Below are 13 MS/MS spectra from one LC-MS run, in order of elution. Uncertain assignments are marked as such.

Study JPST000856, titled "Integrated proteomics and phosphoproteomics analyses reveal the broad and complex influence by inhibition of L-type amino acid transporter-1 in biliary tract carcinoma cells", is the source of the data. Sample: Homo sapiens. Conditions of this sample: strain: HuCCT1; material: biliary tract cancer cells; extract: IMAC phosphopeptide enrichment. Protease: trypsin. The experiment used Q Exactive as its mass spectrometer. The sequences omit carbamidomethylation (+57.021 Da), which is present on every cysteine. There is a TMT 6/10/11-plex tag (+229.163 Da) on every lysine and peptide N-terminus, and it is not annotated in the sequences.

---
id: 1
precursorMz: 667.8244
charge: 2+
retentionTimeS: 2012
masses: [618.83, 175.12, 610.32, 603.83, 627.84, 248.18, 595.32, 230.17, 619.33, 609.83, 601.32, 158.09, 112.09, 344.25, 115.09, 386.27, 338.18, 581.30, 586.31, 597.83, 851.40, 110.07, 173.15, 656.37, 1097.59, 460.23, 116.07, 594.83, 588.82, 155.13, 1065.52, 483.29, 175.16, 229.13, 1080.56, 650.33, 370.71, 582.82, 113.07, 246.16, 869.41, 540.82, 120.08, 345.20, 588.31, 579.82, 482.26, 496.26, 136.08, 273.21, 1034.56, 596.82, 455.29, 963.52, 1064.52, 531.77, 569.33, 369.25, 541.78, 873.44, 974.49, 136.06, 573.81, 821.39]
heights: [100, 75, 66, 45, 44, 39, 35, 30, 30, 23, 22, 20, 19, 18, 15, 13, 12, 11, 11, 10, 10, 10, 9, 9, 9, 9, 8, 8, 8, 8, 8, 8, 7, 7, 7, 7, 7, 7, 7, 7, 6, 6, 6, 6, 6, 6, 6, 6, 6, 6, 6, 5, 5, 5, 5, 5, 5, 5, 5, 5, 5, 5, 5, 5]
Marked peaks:
mz,ion
618.83,precursor-H3PO4++
175.12,y1+
230.17,intact tag
158.09,y1-NH3+
112.09,immonium R-NH3
386.27,b1+
581.30,y5+
851.40,y8-H3PO4+
656.37,b4-H3PO4+
483.29,b2-NH3+
229.13,y2-NH3+
650.33,y6-H3PO4+
246.16,y2+
120.08,immonium F
496.26,b7-H3PO4++
569.33,b3-H2O+
ID: RNSS[+79.9663]FSTAR
Confidence in the match: 75%
Other candidates: RNS[+79.9663]SFSTAR - 15%
These differ only in where the modification sits.
Protein's organism: Homo sapiens
Neutral mass: 1333.634 Da

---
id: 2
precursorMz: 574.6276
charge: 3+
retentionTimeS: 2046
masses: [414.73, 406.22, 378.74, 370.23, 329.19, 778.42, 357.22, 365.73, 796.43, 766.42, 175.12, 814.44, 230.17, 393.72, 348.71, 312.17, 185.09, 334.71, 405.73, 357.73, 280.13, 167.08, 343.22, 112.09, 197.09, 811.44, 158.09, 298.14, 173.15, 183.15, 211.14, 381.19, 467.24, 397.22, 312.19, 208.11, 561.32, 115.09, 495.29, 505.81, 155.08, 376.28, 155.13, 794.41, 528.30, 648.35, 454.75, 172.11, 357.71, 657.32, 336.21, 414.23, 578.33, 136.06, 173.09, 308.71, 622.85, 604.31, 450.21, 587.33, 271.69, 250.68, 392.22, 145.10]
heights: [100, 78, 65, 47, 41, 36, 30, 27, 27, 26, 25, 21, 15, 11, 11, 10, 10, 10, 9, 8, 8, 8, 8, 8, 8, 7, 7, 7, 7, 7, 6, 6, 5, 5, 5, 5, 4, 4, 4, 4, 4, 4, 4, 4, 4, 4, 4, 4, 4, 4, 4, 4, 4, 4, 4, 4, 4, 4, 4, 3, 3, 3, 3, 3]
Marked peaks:
mz,ion
414.73,b5++
406.22,b5-NH3++
329.19,y3+
357.22,b4++
796.43,y8-H3PO4+
175.12,y1+
230.17,intact tag
348.71,b4-NH3++
312.17,y3-NH3+
405.73,b5-H2O++
112.09,immonium R-NH3
811.44,b5-NH3+
158.09,y1-NH3+
183.15,int PL-CO
211.14,int PL
312.19,int PLT
561.32,b8-H2O++
155.08,int PG
648.35,b10-H3PO4++
454.75,b6-NH3++
271.69,b2++
ID: RRGNDPLTSS[+79.9663]PGR
Confidence in the match: 60%
Other candidates: RRGNDPLT[+79.9663]SSPGR - 25%
These differ only in where the modification sits.
Protein's organism: Homo sapiens
Neutral mass: 1720.861 Da

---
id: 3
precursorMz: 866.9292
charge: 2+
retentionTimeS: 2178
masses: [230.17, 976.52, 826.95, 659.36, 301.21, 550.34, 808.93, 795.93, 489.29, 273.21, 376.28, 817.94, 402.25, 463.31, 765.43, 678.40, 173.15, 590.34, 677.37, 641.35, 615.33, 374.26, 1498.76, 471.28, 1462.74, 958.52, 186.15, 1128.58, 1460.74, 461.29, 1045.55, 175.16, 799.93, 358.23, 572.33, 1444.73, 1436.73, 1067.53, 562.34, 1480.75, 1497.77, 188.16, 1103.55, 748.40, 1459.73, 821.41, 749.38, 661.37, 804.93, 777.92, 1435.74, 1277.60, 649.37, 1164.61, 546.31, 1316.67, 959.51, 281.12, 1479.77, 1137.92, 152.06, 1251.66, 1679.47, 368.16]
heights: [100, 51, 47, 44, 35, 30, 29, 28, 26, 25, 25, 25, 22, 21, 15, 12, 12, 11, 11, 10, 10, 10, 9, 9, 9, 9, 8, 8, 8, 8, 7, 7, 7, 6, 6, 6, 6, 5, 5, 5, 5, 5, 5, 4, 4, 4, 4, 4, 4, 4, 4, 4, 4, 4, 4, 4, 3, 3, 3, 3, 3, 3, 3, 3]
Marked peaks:
mz,ion
230.17,intact tag
976.52,y7+
659.36,b5-H3PO4+
301.21,b1+
550.34,y3+
489.29,b3+
273.21,a1+
376.28,y1+
817.94,precursor-H3PO4++
402.25,b2+
463.31,y2+
765.43,y5+
678.40,y4+
590.34,b4+
374.26,a2+
471.28,b3-H2O+
958.52,y7-H2O+
461.29,a3+
1045.55,y8-H3PO4+
572.33,b4-H2O+
562.34,a4+
748.40,y5-NH3+
661.37,y4-NH3+
959.51,y7-NH3+
ID: ATSTS[+79.9663]PNSQSSK
Confidence in the match: 99%
Mods: phosphorylation on S5
Error: -0.4 ppm
Bonds covered: 10 of 11
Protein's organism: Homo sapiens
Neutral mass: 1731.844 Da

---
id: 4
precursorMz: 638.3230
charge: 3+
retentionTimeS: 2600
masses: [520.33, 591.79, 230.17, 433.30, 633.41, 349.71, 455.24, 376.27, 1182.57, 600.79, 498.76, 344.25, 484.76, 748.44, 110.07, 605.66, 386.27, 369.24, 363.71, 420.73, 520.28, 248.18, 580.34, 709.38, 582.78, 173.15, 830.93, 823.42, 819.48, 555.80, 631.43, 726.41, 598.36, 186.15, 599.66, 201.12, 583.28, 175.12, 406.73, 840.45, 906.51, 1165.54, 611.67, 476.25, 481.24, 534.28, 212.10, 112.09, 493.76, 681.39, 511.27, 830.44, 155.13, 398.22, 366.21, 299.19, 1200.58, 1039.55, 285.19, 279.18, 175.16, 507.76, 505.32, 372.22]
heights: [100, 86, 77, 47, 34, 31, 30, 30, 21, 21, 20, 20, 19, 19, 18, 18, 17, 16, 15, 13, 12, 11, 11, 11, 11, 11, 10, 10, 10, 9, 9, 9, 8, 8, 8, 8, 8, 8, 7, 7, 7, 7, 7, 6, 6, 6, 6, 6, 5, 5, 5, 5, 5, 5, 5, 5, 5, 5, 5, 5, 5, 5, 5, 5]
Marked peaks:
mz,ion
520.33,y3+
591.79,b9-H3PO4++
230.17,intact tag
433.30,y2+
633.41,y4+
455.24,b6-H3PO4++
376.27,y1+
1182.57,b9-H3PO4+
498.76,b7-H3PO4++
748.44,y5+
605.66,precursor-H3PO4+++
386.27,b1+
363.71,b4++
420.73,b5++
580.34,b3-NH3+
709.38,b4-NH3+
823.42,b5-NH3+
819.48,y6+
726.41,b4+
201.12,int IS
840.45,b5+
906.51,y7+
534.28,b8-H3PO4++
212.10,int PN
112.09,immonium R-NH3
366.21,y5-NH3++
299.19,b3++
ID: RPNENS[+79.9663]SADISGK
Confidence in the match: 98%
Mods: phosphorylation on S6
Error: +0.8 ppm
Bonds covered: 11 of 12
Protein's organism: Homo sapiens
Neutral mass: 1911.947 Da

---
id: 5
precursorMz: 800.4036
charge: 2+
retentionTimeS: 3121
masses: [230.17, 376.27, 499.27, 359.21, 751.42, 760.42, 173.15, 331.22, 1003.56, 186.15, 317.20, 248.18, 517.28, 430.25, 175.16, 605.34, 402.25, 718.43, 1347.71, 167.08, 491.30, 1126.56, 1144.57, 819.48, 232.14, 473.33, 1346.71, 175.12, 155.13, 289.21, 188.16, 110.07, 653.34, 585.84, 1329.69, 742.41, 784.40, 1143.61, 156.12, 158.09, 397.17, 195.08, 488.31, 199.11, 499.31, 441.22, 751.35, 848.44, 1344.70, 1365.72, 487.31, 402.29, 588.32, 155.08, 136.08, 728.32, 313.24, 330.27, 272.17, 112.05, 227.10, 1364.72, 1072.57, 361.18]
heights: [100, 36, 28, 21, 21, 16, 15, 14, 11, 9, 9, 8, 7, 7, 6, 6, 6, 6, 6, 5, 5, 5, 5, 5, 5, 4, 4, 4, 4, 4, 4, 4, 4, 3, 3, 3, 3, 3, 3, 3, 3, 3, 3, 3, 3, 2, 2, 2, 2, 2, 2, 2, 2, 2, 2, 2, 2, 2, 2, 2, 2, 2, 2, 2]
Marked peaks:
mz,ion
230.17,intact tag
376.27,y1+
499.27,b3-H3PO4+
359.21,b1+
751.42,precursor-H3PO4++
331.22,a1+
1003.56,y7+
430.25,b2+
605.34,y3+
402.25,a2+
718.43,y4+
491.30,y2+
1126.56,b9-H3PO4+
819.48,y5+
784.40,b6-H3PO4+
1143.61,y9-H3PO4+
588.32,y3-NH3+
ID: EAS[+79.9663]PSTLNDK
Confidence in the match: 90%
Other candidates: EASPS[+79.9663]TLNDK - 10%
These differ only in where the modification sits.
Mods: phosphorylation on S3
Error: -2.0 ppm
Bonds covered: 8 of 9
Protein's organism: Homo sapiens
Neutral mass: 1598.793 Da

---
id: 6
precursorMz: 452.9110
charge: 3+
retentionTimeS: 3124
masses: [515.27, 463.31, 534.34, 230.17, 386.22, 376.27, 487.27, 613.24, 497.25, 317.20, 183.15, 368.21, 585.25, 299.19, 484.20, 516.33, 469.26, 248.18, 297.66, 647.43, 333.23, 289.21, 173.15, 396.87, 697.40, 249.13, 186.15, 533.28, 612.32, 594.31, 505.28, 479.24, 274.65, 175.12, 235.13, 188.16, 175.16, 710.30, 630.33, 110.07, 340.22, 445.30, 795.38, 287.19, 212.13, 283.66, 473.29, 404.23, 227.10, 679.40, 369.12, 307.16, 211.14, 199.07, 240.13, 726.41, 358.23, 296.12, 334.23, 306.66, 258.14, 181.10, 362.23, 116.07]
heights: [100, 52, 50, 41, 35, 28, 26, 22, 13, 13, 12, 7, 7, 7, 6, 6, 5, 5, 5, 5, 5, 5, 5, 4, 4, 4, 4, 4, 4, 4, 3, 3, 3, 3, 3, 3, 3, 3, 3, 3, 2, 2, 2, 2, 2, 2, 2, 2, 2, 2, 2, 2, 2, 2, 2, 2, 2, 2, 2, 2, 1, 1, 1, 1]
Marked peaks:
mz,ion
515.27,b3-H3PO4+
463.31,y2+
534.34,y3+
230.17,intact tag
376.27,y1+
613.24,b3+
183.15,int PL-CO
585.25,a3+
516.33,y3-H2O+
647.43,y4+
612.32,b4-H3PO4+
710.30,b4+
445.30,y2-H2O+
211.14,int PL
ID: TS[+79.9663]DPLASK
Confidence in the match: 75%
Other candidates: T[+79.9663]SDPLASK - 25%
These differ only in where the modification sits.
Protein's organism: Homo sapiens
Neutral mass: 1355.711 Da

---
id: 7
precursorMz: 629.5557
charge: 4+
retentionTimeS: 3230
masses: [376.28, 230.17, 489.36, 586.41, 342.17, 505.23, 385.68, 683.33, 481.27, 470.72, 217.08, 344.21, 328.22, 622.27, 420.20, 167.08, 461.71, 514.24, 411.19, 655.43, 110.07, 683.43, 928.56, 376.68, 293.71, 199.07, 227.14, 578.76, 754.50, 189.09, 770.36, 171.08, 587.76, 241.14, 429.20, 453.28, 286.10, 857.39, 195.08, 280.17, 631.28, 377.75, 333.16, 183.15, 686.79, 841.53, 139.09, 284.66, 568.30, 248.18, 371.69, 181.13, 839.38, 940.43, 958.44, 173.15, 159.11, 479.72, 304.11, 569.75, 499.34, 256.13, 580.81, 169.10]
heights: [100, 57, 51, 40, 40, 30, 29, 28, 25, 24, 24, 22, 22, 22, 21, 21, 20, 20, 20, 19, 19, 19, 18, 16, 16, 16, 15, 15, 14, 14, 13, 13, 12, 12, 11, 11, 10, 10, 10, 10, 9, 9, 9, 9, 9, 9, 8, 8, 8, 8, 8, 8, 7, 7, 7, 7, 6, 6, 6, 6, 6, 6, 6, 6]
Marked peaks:
mz,ion
376.28,y1+
230.17,intact tag
489.36,y2+
586.41,y3+
342.17,b4++
385.68,b5++
683.33,b4+
481.27,b2+
470.72,b7-H2O++
217.08,int SE
344.21,b1+
328.22,y4-H3PO4++
622.27,b10-H2O++
420.20,b6-H2O++
514.24,b8-H2O++
655.43,y4-H3PO4+
110.07,immonium H
928.56,y7-H3PO4+
376.68,b5-H2O++
293.71,y3++
199.07,int SE-H2O
578.76,b9-H2O++
754.50,y5-H3PO4+
189.09,int ST
770.36,b5+
171.08,int ST-H2O
587.76,b9++
241.14,b2++
429.20,b6++
453.28,a2+
286.10,int SES-H2O
857.39,b6+
631.28,b10++
377.75,y5-H3PO4++
333.16,b4-H2O++
686.79,b11-H2O++
841.53,y6-H3PO4+
284.66,b3++
568.30,b3+
839.38,b6-H2O+
940.43,b7-H2O+
958.44,b7+
479.72,b7++
304.11,int SES
ID: NHSDSSTSESEVSSVS[+79.9663]PLK
Confidence in the match: 99%
Mods: phosphorylation on S16
Error: +1.8 ppm
Bonds covered: 12 of 18
Protein's organism: Homo sapiens
Neutral mass: 2514.194 Da

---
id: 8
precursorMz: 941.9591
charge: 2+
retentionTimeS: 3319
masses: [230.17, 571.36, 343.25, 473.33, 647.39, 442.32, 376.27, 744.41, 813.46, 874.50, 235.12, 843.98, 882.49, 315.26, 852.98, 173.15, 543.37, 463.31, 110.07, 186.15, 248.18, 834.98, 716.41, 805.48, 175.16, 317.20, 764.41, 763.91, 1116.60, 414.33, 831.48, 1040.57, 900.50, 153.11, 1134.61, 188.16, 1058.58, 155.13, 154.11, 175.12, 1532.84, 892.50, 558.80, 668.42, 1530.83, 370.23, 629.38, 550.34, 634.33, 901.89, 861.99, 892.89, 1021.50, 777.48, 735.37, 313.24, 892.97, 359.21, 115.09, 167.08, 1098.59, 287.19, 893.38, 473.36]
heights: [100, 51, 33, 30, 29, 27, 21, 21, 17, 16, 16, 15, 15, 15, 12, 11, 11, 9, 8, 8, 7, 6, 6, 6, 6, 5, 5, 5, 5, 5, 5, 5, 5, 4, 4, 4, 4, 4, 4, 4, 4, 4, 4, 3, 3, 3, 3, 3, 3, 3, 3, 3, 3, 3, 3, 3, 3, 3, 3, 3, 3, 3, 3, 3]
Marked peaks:
mz,ion
230.17,intact tag
571.36,b3+
343.25,b1+
647.39,y4+
442.32,b2+
376.27,y1+
813.46,y6-H3PO4+
874.50,b6-H3PO4+
235.12,int PH
315.26,a1+
543.37,a3+
463.31,y2+
110.07,immonium H
716.41,y5-H3PO4+
805.48,b5+
414.33,a2+
668.42,b4+
629.38,y4-H2O+
550.34,y3+
777.48,a5+
892.97,precursor-H3PO4++
ID: LVEPHS[+79.9663]PS[+79.9663]PSSK
Confidence in the match: 99%
Mods: phosphorylation on S6 and phosphorylation on S8
Error: -0.4 ppm
Bonds covered: 9 of 11
Protein's organism: Homo sapiens
Neutral mass: 1881.904 Da

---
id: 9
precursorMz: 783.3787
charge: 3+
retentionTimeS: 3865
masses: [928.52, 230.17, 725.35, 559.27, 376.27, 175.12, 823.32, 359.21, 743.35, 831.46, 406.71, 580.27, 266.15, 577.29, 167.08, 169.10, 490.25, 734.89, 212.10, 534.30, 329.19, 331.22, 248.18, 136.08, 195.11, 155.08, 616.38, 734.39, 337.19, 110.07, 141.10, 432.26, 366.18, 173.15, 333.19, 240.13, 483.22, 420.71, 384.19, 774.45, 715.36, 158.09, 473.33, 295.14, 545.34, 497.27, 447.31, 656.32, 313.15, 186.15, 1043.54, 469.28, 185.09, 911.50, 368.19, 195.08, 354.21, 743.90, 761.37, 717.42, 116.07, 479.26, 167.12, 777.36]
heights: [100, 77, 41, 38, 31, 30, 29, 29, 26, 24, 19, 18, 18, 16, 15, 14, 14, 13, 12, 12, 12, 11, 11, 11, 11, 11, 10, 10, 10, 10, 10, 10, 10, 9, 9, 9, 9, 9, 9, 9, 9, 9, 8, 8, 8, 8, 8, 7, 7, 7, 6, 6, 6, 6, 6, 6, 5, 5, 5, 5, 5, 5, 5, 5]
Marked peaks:
mz,ion
928.52,y10+
230.17,intact tag
559.27,b3-H2O+
175.12,y1+
823.32,b5-H2O+
359.21,b1+
743.35,b5-H3PO4+
831.46,y9+
580.27,int PPAAQD
266.15,int PPA
577.29,b3+
167.08,int SP-H2O
169.10,int PA
490.25,b2+
212.10,int PGG
331.22,a1+
195.11,int PP
155.08,int PG
616.38,y6+
337.19,int PPAA
141.10,int PA-CO
432.26,y4+
333.19,y3+
240.13,int PAA
483.22,int PAAQD
384.19,int PGGTA
774.45,y8+
158.09,y1-NH3+
545.34,y5+
497.27,int PGGTAL
656.32,b4-H2O+
313.15,int PGGT
1043.54,y11+
185.09,int SP
911.50,y10-NH3+
368.19,int PAAQ
717.42,y7+
167.12,int PP-CO
ID: EMSPS[+79.9663]PPAAQDPGGTALVSAR
Confidence in the match: 70%
Other candidates: EMS[+79.9663]PSPPAAQDPGGTALVSAR - 25%
These differ only in where the modification sits.
Protein's organism: Homo sapiens
Neutral mass: 2347.114 Da

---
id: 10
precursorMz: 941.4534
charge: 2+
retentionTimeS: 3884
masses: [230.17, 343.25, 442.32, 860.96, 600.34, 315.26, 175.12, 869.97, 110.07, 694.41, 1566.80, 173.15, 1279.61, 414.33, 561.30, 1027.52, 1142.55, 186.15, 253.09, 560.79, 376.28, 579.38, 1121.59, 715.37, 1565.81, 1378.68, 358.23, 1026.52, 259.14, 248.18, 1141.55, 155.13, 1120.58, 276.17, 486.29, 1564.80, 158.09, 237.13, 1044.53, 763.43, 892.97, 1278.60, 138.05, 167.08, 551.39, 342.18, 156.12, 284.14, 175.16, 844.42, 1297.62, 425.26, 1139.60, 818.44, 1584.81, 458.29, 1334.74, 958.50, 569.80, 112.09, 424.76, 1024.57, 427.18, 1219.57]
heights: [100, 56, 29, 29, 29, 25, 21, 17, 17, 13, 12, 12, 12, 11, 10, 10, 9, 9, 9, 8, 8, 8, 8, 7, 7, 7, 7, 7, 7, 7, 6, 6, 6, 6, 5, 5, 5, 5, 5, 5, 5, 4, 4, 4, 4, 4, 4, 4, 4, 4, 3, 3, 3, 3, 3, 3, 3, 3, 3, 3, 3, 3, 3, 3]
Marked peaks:
mz,ion
230.17,intact tag
343.25,b1+
442.32,b2+
600.34,y5-CH4SO+
315.26,a1+
175.12,y1+
110.07,immonium H
694.41,b4+
414.33,a2+
561.30,b8-H3PO4++ iso1
560.79,b8-H3PO4++
579.38,b3+
1121.59,b8-H3PO4+ iso1
715.37,y6-CH4SO+
259.14,y2-NH3+
1120.58,b8-H3PO4+
276.17,y2+
158.09,y1-NH3+
763.43,b5-H3PO4+
551.39,a3+
844.42,y7-CH4SO+
112.09,immonium R-NH3
ID: LVHDS[+79.9663]LEDLQM[+15.9949]TR
Confidence in the match: 99%
Mods: phosphorylation on S5 and oxidation on M11
Error: +0.9 ppm
Bonds covered: 6 of 12
Protein's organism: Homo sapiens
Neutral mass: 1880.892 Da

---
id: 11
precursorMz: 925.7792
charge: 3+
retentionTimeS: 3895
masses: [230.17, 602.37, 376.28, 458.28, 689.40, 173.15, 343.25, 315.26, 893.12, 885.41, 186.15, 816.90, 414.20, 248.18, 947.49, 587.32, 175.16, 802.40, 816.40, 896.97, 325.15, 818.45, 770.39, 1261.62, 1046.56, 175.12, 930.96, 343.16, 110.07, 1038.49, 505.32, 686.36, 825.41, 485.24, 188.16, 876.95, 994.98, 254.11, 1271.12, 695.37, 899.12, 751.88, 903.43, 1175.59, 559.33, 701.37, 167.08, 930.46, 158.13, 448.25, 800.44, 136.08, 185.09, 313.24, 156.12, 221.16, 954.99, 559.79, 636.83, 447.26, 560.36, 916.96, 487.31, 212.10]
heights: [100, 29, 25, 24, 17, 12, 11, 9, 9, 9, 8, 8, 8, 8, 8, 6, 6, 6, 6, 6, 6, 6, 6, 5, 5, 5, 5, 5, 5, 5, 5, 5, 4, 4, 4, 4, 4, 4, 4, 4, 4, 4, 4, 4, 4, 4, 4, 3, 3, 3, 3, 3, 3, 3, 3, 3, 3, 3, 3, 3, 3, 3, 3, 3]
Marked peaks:
mz,ion
230.17,intact tag
602.37,y3+
376.28,y1+
458.28,b2+
689.40,y4+
343.25,b1+
315.26,a1+
893.12,precursor-H3PO4+++
885.41,b6-H3PO4+
816.90,b10-H3PO4++ iso1
947.49,y6+
587.32,b3+
816.40,b10-H3PO4++
896.97,y11++
818.45,y5+
770.39,b5-H3PO4+
1046.56,y7+
1038.49,b14-H3PO4++
505.32,y2+
686.36,b8-H3PO4++
994.98,b13-H3PO4++
751.88,b9-H3PO4++
1175.59,y8+
559.33,a3+
701.37,b4+
167.08,int SP-H2O
930.46,y6-NH3+
800.44,y5-H2O+
185.09,int SP
487.31,y2-H2O+
ID: IDENS[+79.9663]DKEMEVEESPEK
Confidence in the match: 99%
Mods: phosphorylation on S5
Error: -0.7 ppm
Bonds covered: 13 of 16
Protein's organism: Homo sapiens
Neutral mass: 2774.316 Da

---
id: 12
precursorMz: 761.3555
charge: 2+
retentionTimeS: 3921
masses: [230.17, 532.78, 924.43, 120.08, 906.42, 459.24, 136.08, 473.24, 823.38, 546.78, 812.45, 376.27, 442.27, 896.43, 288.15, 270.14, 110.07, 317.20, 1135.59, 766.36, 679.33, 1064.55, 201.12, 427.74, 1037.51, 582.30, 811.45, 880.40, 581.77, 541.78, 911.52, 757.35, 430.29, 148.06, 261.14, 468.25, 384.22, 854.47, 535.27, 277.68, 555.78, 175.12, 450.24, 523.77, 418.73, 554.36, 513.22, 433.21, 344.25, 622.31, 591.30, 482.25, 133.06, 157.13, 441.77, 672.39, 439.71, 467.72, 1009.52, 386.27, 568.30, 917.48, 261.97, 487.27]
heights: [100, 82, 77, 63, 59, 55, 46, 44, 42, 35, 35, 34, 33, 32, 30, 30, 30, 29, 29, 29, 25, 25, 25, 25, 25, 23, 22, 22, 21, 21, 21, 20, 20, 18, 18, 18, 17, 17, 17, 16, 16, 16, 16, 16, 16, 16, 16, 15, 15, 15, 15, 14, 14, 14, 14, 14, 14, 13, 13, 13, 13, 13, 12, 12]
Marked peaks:
mz,ion
230.17,intact tag
924.43,b8+
906.42,b8-H2O+
823.38,b7+
896.43,a8+
288.15,y3-H3PO4+
317.20,b1+
766.36,b6+
679.33,b5+
201.12,y2-H2O+
1037.51,b9+
535.27,b3+
622.31,b4+
1009.52,a9+
ID: SMSSGSGTLVS[+79.9663]TV
Confidence in the match: 55%
Other candidates: SMSSGSGTLVST[+79.9663]V - 45%
These differ only in where the modification sits.
Neutral mass: 1520.696 Da

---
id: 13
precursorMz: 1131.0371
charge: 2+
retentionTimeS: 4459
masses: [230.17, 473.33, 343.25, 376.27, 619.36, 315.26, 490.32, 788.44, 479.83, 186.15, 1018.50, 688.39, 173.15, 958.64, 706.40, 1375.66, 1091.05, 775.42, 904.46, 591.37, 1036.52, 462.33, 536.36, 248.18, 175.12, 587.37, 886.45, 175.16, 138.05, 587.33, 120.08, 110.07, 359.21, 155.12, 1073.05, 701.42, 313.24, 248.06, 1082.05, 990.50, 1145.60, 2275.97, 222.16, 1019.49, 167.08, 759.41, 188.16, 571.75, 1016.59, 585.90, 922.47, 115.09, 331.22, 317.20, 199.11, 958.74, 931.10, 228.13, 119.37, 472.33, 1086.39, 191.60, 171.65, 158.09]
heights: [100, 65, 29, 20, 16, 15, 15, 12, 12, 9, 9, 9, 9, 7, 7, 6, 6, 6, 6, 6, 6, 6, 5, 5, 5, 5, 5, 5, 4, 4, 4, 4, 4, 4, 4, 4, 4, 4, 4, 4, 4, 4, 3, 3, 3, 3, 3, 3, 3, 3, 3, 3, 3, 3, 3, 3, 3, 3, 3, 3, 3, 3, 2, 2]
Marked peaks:
mz,ion
230.17,intact tag
473.33,y2+
343.25,b1+
376.27,y1+
619.36,b3+
315.26,a1+
490.32,b2+
788.44,y5+
1018.50,b7-H3PO4+
688.39,b4-H2O+
706.40,b4+
1375.66,b10-H3PO4+
775.42,b5-H3PO4+
904.46,b6-H3PO4+
591.37,a3+
462.33,a2+
587.37,y3+
886.45,y6-NH3+
120.08,immonium F
701.42,y4+
1082.05,precursor-H3PO4++
1145.60,y8+
228.13,int NI
ID: LFESS[+79.9663]ENIEDSNNPK
Confidence in the match: 95%
Mods: phosphorylation on S5
Error: -3.1 ppm
Bonds covered: 10 of 14
Protein's organism: Homo sapiens
Neutral mass: 2260.060 Da